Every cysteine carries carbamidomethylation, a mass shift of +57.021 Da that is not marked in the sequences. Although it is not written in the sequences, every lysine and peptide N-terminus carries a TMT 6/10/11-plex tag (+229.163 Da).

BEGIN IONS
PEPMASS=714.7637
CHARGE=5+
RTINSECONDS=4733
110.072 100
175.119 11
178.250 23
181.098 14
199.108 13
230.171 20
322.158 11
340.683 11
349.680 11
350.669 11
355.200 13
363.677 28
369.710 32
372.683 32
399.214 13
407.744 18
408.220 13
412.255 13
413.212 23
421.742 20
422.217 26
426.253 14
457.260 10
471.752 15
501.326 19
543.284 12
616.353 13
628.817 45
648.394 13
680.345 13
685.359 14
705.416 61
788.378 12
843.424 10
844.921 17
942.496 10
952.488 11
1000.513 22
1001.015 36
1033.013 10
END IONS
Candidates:
#1 IGTFGHAGDGNLHPTILTDENNKEEM[Oxidation]ER 75%
#2 IGTFGHAGDGNLH[Oxidation]PTILTDENNKEEMER 10%
#3 IGTFGHAGDGNLHP[Oxidation]TILTDENNKEEMER 5%
From protein: FAD linked oxidase domain protein (Dhaf_4518, B8FWM1)
Interpreted peaks for the first candidate: y1 = 175.119; b3 = 501.326; b4 = 648.394; b5 = 705.416; b6++ = 421.742; b7++ = 457.260; b9++ = 543.284; b11++ = 628.817; b12++ = 685.359; internal GNLH = 422.217; internal KEE = 616.353; H immonium = 110.072; whole tag = 230.171

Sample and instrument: The biological material was derived from Desulfitobacterium hafniense DCB-2. The proteins underwent trypsin digestion. Acquisition details: instrument Orbitrap Fusion Lumos, fragmentation HCD.